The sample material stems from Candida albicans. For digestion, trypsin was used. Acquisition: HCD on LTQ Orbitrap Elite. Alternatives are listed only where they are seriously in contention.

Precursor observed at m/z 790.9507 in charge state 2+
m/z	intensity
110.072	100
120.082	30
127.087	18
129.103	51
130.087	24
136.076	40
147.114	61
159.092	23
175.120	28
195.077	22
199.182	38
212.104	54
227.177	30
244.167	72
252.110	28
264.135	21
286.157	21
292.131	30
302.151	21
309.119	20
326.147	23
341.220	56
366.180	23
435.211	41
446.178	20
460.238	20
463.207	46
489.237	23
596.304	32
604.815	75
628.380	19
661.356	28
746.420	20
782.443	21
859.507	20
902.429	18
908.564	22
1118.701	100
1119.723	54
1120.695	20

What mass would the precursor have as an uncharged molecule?
1579.887 Da, which is the difference m/z − 1.00728 multiplied by 2.

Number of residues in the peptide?
Residue count: 14.

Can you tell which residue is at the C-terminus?
Lysine [K].

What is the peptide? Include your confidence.
1. NPNHPIGILHDLIK (99%)

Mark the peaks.
147.114 = y1, 908.564 = y8, 1118.701 = y10, 628.380 = y11++, 212.104 = b2, 326.147 = b3, 463.207 = b4, 604.815 = b11++, 661.356 = b12++, 129.103 = y1-H2O, 130.087 = y1-NH3, 195.077 = b2-NH3, 309.119 = b3-NH3, 446.178 = b4-NH3, 596.304 = b11-NH3++, 435.211 = a4, 782.443 = precursor-NH3++, 199.182 = int(IL-CO), 227.177 = int(IL), 252.110 = int(NH), 366.180 = int(LHD), 110.072 = imm H

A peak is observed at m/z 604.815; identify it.
The ion observed at m/z 604.815 is b11++. It represents the first 11 residues (NPNHPIGILHD), charge 2+.

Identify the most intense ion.
The ion y10 accounts for m/z 1118.701: the last 10 residues (PIGILHDLIK), charge 1+.

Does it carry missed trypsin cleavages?
Zero missed sites.

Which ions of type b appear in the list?
b2, b3, b4, b11 and b12.